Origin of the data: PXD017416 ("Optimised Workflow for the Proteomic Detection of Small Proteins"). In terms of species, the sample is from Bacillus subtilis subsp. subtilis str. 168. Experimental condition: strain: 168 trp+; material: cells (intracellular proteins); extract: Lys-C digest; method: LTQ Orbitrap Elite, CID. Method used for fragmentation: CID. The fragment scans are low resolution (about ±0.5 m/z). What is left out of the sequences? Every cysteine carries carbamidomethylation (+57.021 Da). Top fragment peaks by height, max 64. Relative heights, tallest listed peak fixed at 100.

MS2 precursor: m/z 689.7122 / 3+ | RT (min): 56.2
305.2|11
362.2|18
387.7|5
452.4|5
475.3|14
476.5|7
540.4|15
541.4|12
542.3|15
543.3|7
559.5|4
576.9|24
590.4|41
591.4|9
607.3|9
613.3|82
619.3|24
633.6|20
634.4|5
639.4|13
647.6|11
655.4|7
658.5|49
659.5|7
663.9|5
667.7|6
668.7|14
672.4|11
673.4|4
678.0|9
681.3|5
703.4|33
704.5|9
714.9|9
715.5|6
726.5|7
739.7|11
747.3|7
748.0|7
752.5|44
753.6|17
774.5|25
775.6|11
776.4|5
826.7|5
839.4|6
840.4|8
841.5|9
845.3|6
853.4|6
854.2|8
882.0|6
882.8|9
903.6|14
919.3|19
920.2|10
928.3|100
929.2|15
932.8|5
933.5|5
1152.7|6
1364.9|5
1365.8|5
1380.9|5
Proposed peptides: no confident match